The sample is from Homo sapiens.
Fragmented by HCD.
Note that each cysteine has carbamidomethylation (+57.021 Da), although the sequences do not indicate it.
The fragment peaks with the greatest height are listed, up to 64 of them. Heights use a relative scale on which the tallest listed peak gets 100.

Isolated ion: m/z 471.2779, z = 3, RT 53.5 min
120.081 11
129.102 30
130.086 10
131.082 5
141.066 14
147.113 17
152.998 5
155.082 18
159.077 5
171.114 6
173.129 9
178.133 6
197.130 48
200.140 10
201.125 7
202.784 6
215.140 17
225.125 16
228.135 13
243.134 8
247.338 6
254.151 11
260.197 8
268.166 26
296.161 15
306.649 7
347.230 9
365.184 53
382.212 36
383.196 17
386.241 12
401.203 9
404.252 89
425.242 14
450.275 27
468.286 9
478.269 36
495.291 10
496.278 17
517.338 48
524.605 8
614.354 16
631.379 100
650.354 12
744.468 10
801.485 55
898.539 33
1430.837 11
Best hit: Q(+0.98)LASLPGLNLGSLK - 99%
PTMs: deamidation on Q1 | Formula: C63H110N16O20 | Theoretical neutral mass: 1410.8082 Da | Precursor error: +2.6 ppm | Share of listed intensity explained: 73% | Cleavages seen: 11 of 13 | Source protein: Complexin-3 (CPLX3, Q8WVH0) | Organism: Homo sapiens | Neutral mass: 1410.812 Da | Order not shown by the fragments: Q1-L2, A3-S4
Marked peaks: [(147.113, "y1"), (260.197, "y2"), (347.230, "y3"), (404.252, "y4"), (517.338, "y5"), (631.379, "y6"), (744.468, "y7"), (801.485, "y8"), (898.539, "y9"), (243.134, "b2"), (401.203, "b4"), (129.102, "y1-H2O"), (130.086, "y1-NH3"), (386.241, "y4-H2O"), (614.354, "y6-NH3"), (225.125, "b2-H2O"), (296.161, "b3-H2O"), (383.196, "b4-H2O"), (496.278, "b5-H2O"), (650.354, "b7-H2O"), (215.140, "a2"), (131.082, "internal AS-CO"), (141.066, "internal AS-H2O"), (155.082, "internal PG"), (159.077, "internal AS"), (171.114, "internal GL"), (173.129, "internal SL-CO"), (200.140, "internal LN-CO"), (201.125, "internal SL"), (228.135, "internal LN"), (268.166, "internal LPG"), (382.212, "internal PGLN"), (495.291, "internal PGLNL")]